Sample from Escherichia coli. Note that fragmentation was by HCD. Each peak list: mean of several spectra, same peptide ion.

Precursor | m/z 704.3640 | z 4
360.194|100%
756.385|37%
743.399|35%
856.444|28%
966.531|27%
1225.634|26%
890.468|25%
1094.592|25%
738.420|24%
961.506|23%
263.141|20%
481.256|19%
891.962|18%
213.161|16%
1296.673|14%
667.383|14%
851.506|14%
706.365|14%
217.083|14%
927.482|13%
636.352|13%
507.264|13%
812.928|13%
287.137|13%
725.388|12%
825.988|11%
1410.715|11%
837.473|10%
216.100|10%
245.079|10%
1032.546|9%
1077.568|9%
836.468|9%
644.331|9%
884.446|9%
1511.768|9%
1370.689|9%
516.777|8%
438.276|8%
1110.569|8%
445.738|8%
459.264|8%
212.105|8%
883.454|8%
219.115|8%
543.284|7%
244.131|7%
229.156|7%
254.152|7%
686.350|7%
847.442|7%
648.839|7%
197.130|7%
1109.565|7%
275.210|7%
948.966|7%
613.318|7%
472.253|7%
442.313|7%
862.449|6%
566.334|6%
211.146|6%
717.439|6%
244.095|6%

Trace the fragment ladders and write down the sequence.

Precursor record: m/z 704.3640 | charge 4+ | neutral mass 2813.427 Da.

y-ion ladder, read starting at the C-terminus, from H2O plus a proton (19.018):
y2 275.210: +256.192 = perhaps K + K
y3 438.276: +163.066 = Y
y4 566.334: +128.058 = Q
y5 667.383: +101.049 = T
y6 738.420: +71.037 = A
y7 851.506: +113.086 = L/I
y8 966.531: +115.025 = D
y9 1094.592: +128.061 = Q
y10 1225.634: +131.042 = M
y11 1296.673: +71.039 = A
y12 1410.715: +114.042 = N
y13 1511.768: +101.053 = T
End of the y ladder to MH+: 1302.67 = unidentified residues

b series, N-terminal residue first, counted from a proton (1.007):
b2 245.079: +244.072 = a gap that may be D + E, or M(+15.99) + P (this step gives no order)
b? 543.284: +298.205 = unidentified residues
b? 644.331: +101.047 = T
b? 743.399: +99.068 = V
b? 890.468: +147.069 = F
b? 961.506: +71.038 = A
b? 1032.546: +71.040 = A

Given the precursor mass, the b ion at 1032.546 and the y ion at 1511.768 break bonds that are 271.13 apart: a gap that may be D + R (this step gives no order)

Partial sequence: <244.072><298.205>TVFAA<271.13>TNAMQDLATQY<256.192>. Mass does not tell L from I, so L stands for either.

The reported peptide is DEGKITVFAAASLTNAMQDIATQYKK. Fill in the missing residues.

244.072 = DE (calculated 244.070)
298.205 = GKI (calculated 298.200)
271.13 = ASL (calculated 271.153)
256.192 = KK (calculated 256.190)
Total: 2813.427 Da calculated, 2813.427 Da from the precursor.

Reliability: 99%
Fragment assignments: 275.21 is y2 | 438.28 is y3 | 566.33 is y4 | 667.38 is y5 | 738.42 is y6 | 851.51 is y7 | 966.53 is y8 | 1094.59 is y9 | 1225.63 is y10 | 613.32 is y10++ | 1296.67 is y11 | 648.84 is y11++ | 1410.72 is y12 | 1511.77 is y13 | 756.39 is y13++ | 812.93 is y14++ | 856.44 is y15++ | 891.96 is y16++ | 927.48 is y17++ | 245.08 is b2 | 543.28 is b5 | 644.33 is b6 | 743.40 is b7 | 890.47 is b8 | 445.74 is b8++ | 961.51 is b9 | 481.26 is b9++ | 1032.55 is b10 | 516.78 is b10++ | 1077.57 is y9-NH3 | 847.44 is y15-H2O++ | 883.45 is y16-NH3++ | 263.14 is b5-H2O++ | 725.39 is b7-H2O | 472.25 is b9-H2O++ | 217.08 is a2 | 216.10 is internal-TN | 219.12 is internal-FA | 244.10 is internal-QD | 287.14 is internal-TNA